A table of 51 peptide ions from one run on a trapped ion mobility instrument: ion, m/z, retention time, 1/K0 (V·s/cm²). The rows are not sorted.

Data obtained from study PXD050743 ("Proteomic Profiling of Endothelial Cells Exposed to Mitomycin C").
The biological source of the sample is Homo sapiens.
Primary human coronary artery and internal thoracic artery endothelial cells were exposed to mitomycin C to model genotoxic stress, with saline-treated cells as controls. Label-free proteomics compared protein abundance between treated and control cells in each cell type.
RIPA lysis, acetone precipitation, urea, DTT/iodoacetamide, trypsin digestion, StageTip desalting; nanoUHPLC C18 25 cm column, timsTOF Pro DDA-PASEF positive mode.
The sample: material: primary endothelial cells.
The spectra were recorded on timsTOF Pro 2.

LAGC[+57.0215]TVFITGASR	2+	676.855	29.1	0.953
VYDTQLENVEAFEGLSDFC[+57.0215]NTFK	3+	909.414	58.8	1.120
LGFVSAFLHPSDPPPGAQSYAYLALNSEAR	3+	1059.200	58.1	1.116
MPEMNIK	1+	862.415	29.4	1.124
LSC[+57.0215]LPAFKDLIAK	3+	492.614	45.3	0.734
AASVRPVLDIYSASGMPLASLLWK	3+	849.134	61.7	1.109
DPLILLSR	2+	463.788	44.5	0.800
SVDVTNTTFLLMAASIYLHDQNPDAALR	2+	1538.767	62.2	1.535
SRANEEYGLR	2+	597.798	8.8	0.902
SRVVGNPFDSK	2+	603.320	15.8	0.943
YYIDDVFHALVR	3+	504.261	55.6	0.800
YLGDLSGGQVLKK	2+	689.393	22.9	1.041
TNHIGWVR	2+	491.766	13.7	0.820
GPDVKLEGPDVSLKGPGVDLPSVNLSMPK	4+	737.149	51.7	0.986
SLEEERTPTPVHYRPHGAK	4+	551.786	10.0	0.821
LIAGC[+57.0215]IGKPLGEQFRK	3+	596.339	25.6	0.890
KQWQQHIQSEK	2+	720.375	6.9	0.969
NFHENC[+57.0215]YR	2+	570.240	7.2	0.886
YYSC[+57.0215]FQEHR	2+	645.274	10.6	0.937
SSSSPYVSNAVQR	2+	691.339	12.2	0.981
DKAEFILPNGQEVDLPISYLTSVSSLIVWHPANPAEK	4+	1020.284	63.5	1.090
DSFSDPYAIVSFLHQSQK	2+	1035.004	55.5	1.199
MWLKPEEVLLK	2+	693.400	43.3	1.042
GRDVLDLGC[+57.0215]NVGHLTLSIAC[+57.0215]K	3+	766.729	47.3	0.978
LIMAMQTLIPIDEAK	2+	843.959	57.1	1.083
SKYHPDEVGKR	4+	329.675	5.7	0.674
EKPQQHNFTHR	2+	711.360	5.5	0.949
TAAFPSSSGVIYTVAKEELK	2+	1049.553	46.3	1.323
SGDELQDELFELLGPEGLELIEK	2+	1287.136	64.0	1.310
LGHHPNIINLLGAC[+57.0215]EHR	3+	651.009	28.7	0.938
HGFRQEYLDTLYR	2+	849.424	25.2	1.087
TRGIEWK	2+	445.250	11.3	0.797
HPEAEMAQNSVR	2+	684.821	8.2	0.950
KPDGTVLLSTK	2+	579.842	14.9	0.926
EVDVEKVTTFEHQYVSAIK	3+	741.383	38.3	0.981
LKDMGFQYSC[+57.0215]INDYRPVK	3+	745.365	31.2	0.957
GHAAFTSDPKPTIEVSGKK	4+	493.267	13.8	0.815
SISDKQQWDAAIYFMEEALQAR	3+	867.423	61.7	1.084
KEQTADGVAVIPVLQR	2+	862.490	35.0	1.064
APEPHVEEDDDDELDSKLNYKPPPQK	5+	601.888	21.2	0.902
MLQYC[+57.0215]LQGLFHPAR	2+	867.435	46.9	1.105
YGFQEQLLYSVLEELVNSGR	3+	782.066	64.1	1.015
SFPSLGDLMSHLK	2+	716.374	55.9	1.048
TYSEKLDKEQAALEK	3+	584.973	12.8	0.848
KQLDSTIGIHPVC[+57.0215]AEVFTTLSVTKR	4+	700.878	44.3	0.975
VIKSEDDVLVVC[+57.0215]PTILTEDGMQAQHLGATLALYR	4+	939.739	58.6	1.152
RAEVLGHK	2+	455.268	5.6	0.798
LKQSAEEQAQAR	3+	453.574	6.0	0.758
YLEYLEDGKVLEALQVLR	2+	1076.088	59.7	1.230
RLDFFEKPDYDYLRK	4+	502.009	33.2	0.792
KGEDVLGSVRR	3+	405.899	10.9	0.735